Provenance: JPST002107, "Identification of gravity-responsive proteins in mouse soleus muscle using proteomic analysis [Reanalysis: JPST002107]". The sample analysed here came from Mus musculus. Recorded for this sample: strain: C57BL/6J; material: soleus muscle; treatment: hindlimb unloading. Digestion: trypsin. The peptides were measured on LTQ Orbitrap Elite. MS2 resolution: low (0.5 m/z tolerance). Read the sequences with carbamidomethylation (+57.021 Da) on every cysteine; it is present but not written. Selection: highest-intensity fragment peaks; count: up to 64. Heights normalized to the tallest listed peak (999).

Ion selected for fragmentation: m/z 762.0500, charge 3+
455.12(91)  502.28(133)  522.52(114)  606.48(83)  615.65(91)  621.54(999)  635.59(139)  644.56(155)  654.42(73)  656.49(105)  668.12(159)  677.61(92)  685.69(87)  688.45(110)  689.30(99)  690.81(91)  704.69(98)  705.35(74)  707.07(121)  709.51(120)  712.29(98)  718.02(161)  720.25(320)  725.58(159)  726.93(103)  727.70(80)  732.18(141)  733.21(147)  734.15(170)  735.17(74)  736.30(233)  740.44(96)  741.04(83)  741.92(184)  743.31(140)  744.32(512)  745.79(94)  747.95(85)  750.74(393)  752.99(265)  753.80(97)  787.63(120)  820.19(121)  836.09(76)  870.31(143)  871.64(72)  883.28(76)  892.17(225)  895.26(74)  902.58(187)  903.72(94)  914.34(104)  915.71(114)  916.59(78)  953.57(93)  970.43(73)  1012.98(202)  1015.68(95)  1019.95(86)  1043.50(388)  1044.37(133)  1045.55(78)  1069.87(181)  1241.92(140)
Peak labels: 621.54 y10^2+; 750.74 y12^2+; 1043.50 b8; 892.17 b14^2+; 1012.98 b16^2+; 902.58 y7; 1069.87 b17^2+; 1241.92 y10; 635.59 b10^2+; 1044.37 b8 M+1; 502.28 y4; 787.63 y6; 522.52 b8^2+; 688.45 y5; 656.49 b5; 914.34 b7; 1015.68 y8; 903.72 y7 M+1
Best candidate: [Carbamyl]-EVKQQEEEPEIDVWELLK 55%; EVK[Carbamyl]QQEEEPEIDVWELLK 25%
Positional isomers that this scan does not fully resolve.
Measured neutral mass: 2283.128 Da